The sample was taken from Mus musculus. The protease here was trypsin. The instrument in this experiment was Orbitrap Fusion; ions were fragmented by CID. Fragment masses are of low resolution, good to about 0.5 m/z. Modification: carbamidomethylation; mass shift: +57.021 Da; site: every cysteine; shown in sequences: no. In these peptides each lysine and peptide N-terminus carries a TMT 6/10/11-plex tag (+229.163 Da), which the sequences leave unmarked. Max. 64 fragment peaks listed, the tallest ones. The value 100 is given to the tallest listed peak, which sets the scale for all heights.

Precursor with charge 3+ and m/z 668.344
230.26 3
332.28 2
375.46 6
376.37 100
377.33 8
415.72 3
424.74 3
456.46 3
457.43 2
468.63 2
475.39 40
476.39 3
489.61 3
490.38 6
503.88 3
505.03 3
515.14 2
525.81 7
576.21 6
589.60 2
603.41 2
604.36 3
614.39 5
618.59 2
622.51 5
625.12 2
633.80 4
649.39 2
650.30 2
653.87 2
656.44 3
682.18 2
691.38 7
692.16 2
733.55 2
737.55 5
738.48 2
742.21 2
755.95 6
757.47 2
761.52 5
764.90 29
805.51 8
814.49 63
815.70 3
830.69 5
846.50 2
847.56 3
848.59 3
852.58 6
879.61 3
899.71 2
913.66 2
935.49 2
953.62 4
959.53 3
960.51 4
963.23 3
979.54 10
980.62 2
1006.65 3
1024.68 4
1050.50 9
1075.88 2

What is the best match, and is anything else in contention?
ADVVM[+15.9949]SMATDDFVK 99%

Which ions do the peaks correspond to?
376.37	y1
377.33	y1 iso1
475.39	y2
476.39	y2 iso1
490.38	b7²⁺
525.81	b8²⁺
614.39	b4
622.51	y3
691.38	b11²⁺
733.55	a5
737.55	y4
738.48	y4 iso1
755.95	b12-H2O²⁺
761.52	b5
764.90	b12²⁺
805.51	b13-H2O²⁺
814.49	b13²⁺
852.58	y5
953.62	y6
979.54	b7
980.62	b7 iso1
1006.65	y7-H2O
1024.68	y7
1050.50	b8

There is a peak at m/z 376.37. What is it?
That peak, m/z 376.37, is y1: the last residue (K), charge 1+.

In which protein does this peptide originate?
Hydroxysteroid dehydrogenase-like protein 2 (Hsdl2, Q2TPA8), residues 437 to 450.

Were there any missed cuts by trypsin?
Count: 0.